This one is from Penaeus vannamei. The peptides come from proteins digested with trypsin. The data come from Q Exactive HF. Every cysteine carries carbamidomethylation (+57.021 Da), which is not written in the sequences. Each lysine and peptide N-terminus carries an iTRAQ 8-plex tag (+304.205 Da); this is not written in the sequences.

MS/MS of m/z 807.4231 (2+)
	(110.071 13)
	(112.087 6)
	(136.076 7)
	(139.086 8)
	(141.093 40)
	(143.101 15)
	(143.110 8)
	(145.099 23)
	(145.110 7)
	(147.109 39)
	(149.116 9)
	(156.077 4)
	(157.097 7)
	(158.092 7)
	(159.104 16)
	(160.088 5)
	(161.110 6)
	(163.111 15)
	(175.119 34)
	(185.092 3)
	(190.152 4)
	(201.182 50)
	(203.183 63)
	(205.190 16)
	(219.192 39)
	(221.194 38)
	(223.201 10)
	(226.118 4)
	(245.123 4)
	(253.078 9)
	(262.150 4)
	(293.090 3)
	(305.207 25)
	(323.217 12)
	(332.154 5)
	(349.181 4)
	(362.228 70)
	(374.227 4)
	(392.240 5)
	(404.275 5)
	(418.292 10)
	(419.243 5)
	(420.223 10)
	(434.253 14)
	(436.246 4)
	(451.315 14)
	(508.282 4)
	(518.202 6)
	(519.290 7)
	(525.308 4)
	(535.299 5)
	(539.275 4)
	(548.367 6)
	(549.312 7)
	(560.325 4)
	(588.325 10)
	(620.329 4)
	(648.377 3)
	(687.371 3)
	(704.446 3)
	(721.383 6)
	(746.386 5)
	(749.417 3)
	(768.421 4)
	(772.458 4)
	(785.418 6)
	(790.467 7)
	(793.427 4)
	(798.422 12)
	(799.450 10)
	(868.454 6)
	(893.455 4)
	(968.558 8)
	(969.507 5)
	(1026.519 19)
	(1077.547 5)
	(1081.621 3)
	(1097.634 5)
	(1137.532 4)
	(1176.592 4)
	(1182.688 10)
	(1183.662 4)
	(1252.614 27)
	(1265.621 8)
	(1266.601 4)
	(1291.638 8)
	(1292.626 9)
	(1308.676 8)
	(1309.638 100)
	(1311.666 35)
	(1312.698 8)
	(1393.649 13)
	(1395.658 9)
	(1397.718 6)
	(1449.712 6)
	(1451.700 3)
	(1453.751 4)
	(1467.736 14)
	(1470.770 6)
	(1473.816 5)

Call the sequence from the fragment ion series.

Neutral mass 1612.832 Da (precursor m/z 807.4231, 2+).

Reading the y ions from the C-terminus, with water plus a proton (19.018) as the start:
y1 175.119: +156.101 = R
y2 262.150: +87.031 = S
y3 349.181: +87.031 = S
y4 420.223: +71.042 = A
y5 519.290: +99.067 = V
y6 620.329: +101.039 = T
y7 721.383: +101.054 = T
y8 868.454: +147.071 = F
y9 969.507: +101.053 = T
y10 1026.519: +57.012 = G
y12 1252.614: +226.095 = a gap (could be E + P, in either order)
End of the y ladder to MH+: 361.22 = G with the terminal +304.21

b series, N-terminal end first, starting from the mass of a proton (1.007):
b1 362.228: +361.221 = G with the terminal +304.21
b3 588.325: +226.097 = a gap (could be E + P, in either order)
b5 746.386: +158.061 = a gap (could be A + S, or G + T, in either order)
b6 893.455: +147.069 = F

Putting the steps together: G(226.097 Da)GTFTTVASSR. This is not a full sequence.

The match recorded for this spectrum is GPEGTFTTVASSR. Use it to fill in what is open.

226.097: PE, 226.095 by calculation
Total: 1612.836 Da calculated, 1612.832 Da from the precursor.

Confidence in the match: near certain
Assigned peaks:
- 175.119: y1 +R
- 262.150: y2 +S
- 349.181: y3 +S
- 420.223: y4 +A
- 519.290: y5 +V
- 620.329: y6 +T
- 721.383: y7 +T
- 868.454: y8 +F
- 969.507: y9 +T
- 1026.519: y10 +G
- 1252.614: y12 +PE
- 362.228: b1 +G
- 588.325: b3 +PE
- 746.386: b5 +GT
- 893.455: b6 +F
- 158.092: y1-NH3
- 245.123: y2-NH3
- 332.154: y3-NH3
- 1137.532: y11-H2O
- 1077.547: b8-H2O
- 560.325: a3
- 798.422: prec-H2O++
- 112.087: immonium R-NH3